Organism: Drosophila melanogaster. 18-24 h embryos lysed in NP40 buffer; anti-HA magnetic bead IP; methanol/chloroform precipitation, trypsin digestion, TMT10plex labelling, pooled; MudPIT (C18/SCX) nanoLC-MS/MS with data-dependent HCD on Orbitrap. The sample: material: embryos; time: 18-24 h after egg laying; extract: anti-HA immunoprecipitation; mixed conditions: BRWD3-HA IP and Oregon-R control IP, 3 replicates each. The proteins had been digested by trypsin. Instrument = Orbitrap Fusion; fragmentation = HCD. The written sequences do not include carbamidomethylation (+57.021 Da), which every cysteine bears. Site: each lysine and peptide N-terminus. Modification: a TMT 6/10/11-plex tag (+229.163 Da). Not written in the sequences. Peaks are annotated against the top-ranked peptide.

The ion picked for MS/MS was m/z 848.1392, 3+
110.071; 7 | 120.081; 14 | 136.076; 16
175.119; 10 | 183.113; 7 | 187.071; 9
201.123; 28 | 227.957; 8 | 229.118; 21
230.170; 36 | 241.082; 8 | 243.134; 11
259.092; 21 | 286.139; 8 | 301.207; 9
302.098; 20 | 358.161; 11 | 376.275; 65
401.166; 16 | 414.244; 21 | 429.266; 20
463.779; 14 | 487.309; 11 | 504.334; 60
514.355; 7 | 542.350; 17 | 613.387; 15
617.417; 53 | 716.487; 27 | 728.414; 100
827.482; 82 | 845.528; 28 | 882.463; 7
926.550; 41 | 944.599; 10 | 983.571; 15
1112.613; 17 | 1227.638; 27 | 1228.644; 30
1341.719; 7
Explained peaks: 376.275 -> y1 +K, 504.334 -> y2 +Q, 617.417 -> y3 +L, 716.487 -> y4 +V, 845.528 -> y5 +E, 944.599 -> y6 +V, 301.207 -> b1 +A, 429.266 -> b2 +Q, 542.350 -> b3 +I, 613.387 -> b4 +A, 728.414 -> b5 +D, 827.482 -> b6 +V, 926.550 -> b7 +V, 983.571 -> b8 +G, 1112.613 -> b9 +E, 1227.638 -> b10 +D, 487.309 -> y2-17, 514.355 -> a3, 187.071 -> int(AD), 201.123 -> int(DL-28), 229.118 -> int(DL), 241.082 -> int(EE-18), 243.134 -> int(LE), 259.092 -> int(EE), 286.139 -> int(ADV), 302.098 -> int(GED), 358.161 -> int(EDL), 401.166 -> int(VGED), 230.170 -> cleaved tag, 1228.644 -> b10 isotope
Possible identities:
1. AQIADVVGEDLEEVEVLQK - very high
PTMs: only the fixed ones | Precursor mass error: +0.6 ppm | Intensity explained: 88% | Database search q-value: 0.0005 | Source protein: Spectrin alpha chain (alpha-Spec, P13395) | Position in protein: 1096-1114 | Species: Drosophila melanogaster